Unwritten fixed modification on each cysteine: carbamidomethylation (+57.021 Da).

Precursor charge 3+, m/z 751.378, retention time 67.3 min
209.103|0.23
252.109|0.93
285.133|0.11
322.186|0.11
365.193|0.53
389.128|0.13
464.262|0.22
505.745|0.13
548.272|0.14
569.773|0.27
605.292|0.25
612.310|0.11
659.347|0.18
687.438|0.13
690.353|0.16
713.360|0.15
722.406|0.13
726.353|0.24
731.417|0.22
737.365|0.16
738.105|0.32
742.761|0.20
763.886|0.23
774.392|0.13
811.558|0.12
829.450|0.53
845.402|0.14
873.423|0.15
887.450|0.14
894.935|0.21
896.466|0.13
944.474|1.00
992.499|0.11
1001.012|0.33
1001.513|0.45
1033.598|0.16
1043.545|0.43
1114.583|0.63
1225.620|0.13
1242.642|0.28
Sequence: [+43.0058]-AHLVFDFHQAVDGLQEVQR (99%)
Molecular formula: C100H150N30O30
Theoretical neutral mass: 2251.1134 Da
Matched intensity: 74%
Precursor neutral mass: 2251.112 Da
Fragment ions:
209.103|0.23 [n/a]
252.109|0.93 [b2]
285.133|0.11 [int(FH)]
322.186|0.11 [n/a]
365.193|0.53 [b3]
389.128|0.13 [n/a]
464.262|0.22 [b4]
505.745|0.13 [b8^2]
548.272|0.14 [n/a]
569.773|0.27 [b9^2]
605.292|0.25 [b10^2]
612.310|0.11 [n/a]
659.347|0.18 [y5]
687.438|0.13 [n/a]
690.353|0.16 [y12^2]
713.360|0.15 [y18^3]
722.406|0.13 [n/a]
726.353|0.24 [b6]
731.417|0.22 [n/a]
737.365|0.16 [n/a]
738.105|0.32 [n/a]
742.761|0.20 [n/a]
763.886|0.23 [y13^2]
774.392|0.13 [n/a]
811.558|0.12 [n/a]
829.450|0.53 [y7]
845.402|0.14 [n/a]
873.423|0.15 [b7]
887.450|0.14 [n/a]
894.935|0.21 [y15^2]
896.466|0.13 [n/a]
944.474|1.00 [y8]
992.499|0.11 [y17-NH3^2]
1001.012|0.33 [y17^2]
1001.513|0.45 [y17^2 13C]
1033.598|0.16 [n/a]
1043.545|0.43 [y9]
1114.583|0.63 [y10]
1225.620|0.13 [y11-NH3]
1242.642|0.28 [y11]

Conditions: Sample species: Homo sapiens. Conditions of this sample: strain: BT-474; material: cultured breast cancer cells; extract: full proteome, hydrophilic strong anion exchange fractionation; fraction: 16. Digest: trypsin. Fragmentation: HCD.